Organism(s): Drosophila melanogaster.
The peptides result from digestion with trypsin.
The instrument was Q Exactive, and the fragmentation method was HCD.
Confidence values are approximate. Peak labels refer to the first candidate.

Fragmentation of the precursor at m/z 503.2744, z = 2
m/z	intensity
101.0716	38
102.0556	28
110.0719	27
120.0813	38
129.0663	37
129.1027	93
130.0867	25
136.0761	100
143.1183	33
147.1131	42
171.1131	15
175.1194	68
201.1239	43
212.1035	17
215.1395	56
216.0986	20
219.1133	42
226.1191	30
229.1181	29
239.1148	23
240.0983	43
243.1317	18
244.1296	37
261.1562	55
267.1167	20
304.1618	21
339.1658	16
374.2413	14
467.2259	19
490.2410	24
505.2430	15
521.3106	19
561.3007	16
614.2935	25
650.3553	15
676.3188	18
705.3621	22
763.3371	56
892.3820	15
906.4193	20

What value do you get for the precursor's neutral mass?
Subtract 1.00728 from the m/z and multiply the result by 2: 1004.534 Da.

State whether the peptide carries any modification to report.
Nope.

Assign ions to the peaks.
101.07 a1; 102.06 Imm-E; 120.08 Imm-F; 129.10 y1-H2O; 130.09 y1-NH3; 147.11 y1; 239.11 b2-H2O; 240.10 b2-NH3; 244.13 y2-NH3; 261.16 y2; 339.17 b3-NH3; 374.24 y3; 467.23 b4-H2O; 521.31 y4; 614.29 b5-H2O; 650.36 y5

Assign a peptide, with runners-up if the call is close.
QQVEFINK (99%)